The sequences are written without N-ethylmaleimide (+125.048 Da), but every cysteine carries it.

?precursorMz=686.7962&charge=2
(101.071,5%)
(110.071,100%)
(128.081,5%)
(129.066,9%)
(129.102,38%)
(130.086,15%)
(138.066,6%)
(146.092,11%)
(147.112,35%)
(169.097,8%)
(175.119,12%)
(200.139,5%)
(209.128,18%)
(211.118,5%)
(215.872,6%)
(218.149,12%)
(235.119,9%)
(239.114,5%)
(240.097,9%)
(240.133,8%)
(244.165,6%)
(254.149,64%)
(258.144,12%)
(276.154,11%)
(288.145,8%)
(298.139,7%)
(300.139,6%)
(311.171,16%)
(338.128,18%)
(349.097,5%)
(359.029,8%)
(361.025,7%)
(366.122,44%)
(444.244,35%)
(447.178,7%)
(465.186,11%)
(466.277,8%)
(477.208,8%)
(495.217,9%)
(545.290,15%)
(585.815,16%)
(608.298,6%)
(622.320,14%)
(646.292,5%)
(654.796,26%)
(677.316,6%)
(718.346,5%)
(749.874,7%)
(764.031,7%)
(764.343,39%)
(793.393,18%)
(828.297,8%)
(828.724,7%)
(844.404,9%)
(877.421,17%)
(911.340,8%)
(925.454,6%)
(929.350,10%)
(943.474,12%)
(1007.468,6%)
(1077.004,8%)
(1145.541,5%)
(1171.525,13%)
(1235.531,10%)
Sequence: HCVTM[+15.9949]DTPAEK
Match probability: 99%
Competing matches: none
PTMs: oxidation on M5
Formula: C56H89N15O21S2
Theoretical neutral mass: 1371.5799 Da
Precursor mass error: -1.5 ppm
Intensity explained: 50%
Measured neutral mass: 1371.578 Da
Peaks accounted for:
* 147.112 = y1
* 276.154 = y2
* 444.244 = y4
* 545.290 = y5
* 1007.468 = y9
* 1235.531 = y10
* 366.122 = b2
* 465.186 = b3
* 828.297 = b6
* 929.350 = b7
* 129.102 = y1-18
* 130.086 = y1-17
* 258.144 = y2-18
* 844.404 = y8-64
* 943.474 = y9-64
* 1171.525 = y10-64
* 447.178 = b3-18
* 911.340 = b7-18
* 338.128 = a2
* 654.796 = parent-64^2+
* 298.139 = int(PAE)
* 110.071 = imm(H)

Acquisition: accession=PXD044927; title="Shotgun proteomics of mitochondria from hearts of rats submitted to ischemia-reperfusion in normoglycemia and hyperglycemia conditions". The sample was obtained from Rattus norvegicus. Experimental condition: material: cardiac mitochondria; treatment: ex vivo ischemia-reperfusion; medium: hyperglycemic Krebs-Henseleit buffer. Protein cleavage by trypsin. Instrument | Q Exactive HF.